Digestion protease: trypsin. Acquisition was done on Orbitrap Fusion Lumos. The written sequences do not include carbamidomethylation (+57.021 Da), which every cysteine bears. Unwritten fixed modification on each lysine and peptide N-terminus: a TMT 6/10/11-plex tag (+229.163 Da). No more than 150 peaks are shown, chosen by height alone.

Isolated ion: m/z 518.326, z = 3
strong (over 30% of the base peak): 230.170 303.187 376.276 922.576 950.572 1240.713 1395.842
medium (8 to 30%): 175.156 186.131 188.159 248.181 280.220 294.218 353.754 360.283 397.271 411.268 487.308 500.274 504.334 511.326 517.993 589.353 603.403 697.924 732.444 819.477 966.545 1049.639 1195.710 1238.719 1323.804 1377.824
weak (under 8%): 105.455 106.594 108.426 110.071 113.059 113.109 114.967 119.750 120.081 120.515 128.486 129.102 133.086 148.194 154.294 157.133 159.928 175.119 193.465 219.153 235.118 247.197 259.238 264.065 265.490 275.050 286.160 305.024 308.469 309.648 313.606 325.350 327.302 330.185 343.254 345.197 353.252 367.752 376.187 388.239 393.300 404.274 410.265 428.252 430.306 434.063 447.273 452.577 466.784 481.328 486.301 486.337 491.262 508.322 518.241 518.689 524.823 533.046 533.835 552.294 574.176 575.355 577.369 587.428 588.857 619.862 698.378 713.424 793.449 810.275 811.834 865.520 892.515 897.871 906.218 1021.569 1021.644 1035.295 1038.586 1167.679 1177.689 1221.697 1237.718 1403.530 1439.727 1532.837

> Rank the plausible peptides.
#1 KFSEVQK: 99%

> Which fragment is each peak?
230.170 (intact tag), 950.572 (b4+), 922.576 (a4+), 376.276 (y1+), 504.334 (y2+), 1049.639 (b5+), 603.403 (y3+), 966.545 (y6+), 411.268 (b3++), 732.444 (y4+), 819.477 (y5+), 589.353 (b6++), 294.218 (b1++), 487.308 (y2-NH3+), 367.752 (b2++), 1177.689 (b6+), 587.428 (b1+), 1021.644 (a5+), 466.784 (b4-H2O++), 120.081 (F immonium)

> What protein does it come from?
Poly(A) RNA polymerase, mitochondrial (Mtpap, Q9D0D3), residues 62 to 68.

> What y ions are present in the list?
y1, y2, y3, y4, y5 and y6.

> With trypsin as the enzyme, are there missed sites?
Total missed: 1 (after K1).

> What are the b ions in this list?
b1, b2, b3, b4, b5 and b6.